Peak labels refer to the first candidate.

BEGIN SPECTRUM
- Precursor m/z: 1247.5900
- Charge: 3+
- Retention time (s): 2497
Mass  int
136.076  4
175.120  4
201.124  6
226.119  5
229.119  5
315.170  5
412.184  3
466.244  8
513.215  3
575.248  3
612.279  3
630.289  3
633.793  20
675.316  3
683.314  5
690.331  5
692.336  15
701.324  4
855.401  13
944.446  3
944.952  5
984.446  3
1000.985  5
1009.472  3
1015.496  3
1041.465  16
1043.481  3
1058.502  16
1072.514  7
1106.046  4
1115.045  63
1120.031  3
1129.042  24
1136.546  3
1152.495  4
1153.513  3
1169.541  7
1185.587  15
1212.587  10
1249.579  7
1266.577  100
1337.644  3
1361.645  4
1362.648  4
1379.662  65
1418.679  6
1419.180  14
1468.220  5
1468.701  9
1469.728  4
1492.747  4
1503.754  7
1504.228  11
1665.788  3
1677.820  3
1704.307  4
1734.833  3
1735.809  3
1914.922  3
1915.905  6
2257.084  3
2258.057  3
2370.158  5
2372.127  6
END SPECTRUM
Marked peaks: nothing assigned
Best hit: none found
Neutral mass: 3739.748 Da

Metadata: Sample: Homo sapiens. Conditions of this sample: material: lens fiber cells; extract: urea-insoluble fraction. The digestion used trypsin. Peptides were fragmented with HCD and the spectra were recorded on Q Exactive.